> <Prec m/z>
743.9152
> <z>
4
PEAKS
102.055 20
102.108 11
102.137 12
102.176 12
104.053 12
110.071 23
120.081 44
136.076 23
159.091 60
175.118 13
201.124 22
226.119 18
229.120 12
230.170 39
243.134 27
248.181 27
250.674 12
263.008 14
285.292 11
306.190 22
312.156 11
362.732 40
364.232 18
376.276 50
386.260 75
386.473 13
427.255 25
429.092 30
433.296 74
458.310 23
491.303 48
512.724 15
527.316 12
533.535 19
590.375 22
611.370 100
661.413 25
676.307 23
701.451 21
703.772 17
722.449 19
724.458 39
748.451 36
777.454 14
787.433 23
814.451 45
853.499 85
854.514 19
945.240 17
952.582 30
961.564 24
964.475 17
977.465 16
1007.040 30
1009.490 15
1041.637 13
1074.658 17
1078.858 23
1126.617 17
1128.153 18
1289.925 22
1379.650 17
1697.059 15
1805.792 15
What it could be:
1) [TMT6plex]-GVPQIEVTFDIDANGILNVSAVDK[TMT6plex]: probable
Modified residues: a TMT 6/10/11-plex tag on the N-terminus and a TMT 6/10/11-plex tag on K24 | Calculated monoisotopic mass: 2971.6272 Da | Precursor error: +1.5 ppm | Share of listed intensity explained: 38% | Bond coverage: 11 of 23 | Neutral mass: 2971.632 Da
Annotation: y1 = 376.276, y2 = 491.303, y3 = 590.375, y4 = 661.413, y5 = 748.451, y7 = 961.564, b2 = 386.260, b4 = 611.370, b5 = 724.458, b6 = 853.499, b7 = 952.582, Imm-E = 102.055, Imm-F = 120.081, tag ion = 230.170

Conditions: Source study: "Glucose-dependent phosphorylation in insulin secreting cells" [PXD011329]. Sample origin: Rattus norvegicus. Experimental condition: strain: INS-1E; material: cell lysate; medium: Krebs-Ringer bicarbonate HEPES buffer; multiplexed conditions: high glucose 16.7 mM and low glucose 2.5 mM at 5, 30 and 60 min. enzyme=trypsin. Data acquired on LTQ Orbitrap Elite.